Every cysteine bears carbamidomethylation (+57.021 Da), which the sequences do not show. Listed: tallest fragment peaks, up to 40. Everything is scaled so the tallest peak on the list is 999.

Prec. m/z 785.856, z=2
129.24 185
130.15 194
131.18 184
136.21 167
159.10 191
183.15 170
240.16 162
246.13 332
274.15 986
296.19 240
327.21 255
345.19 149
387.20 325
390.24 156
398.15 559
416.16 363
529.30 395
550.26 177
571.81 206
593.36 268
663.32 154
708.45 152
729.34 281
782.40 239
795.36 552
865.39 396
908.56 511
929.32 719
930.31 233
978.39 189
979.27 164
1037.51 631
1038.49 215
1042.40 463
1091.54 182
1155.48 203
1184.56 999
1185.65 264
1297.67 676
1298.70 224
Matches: {"(ac)-ASGSALIFDEEM(ox)SR": "probable, 90%"}
Modifications: acetylation on the N-terminus and oxidation on M12 | Molecular formula: C65H103N17O26S | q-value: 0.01 | Protein: Polyamine deacetylase HDAC10 (hdac10, F1QCV2) | Taxon: Danio rerio | Precursor neutral mass: 1569.697 Da
Labelled peaks: 782.40 (y6), 929.32 (y7), 1042.40 (y8), 1155.48 (y9), 729.34 (y13²⁺), 345.19 (b4), 416.16 (b5), 529.30 (b6), 183.15 (b2-H2O), 240.16 (b3-H2O), 327.21 (b4-H2O), 398.15 (b5-H2O), 930.31 (y7+i)

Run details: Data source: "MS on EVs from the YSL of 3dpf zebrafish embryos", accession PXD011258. Sample: Danio rerio. Recorded for this sample: material: extracellular vesicles. Peptides were produced with trypsin as the protease. Acquired on LTQ Orbitrap with HCD. Low-resolution MS/MS; allow 0.5 m/z on fragment masses.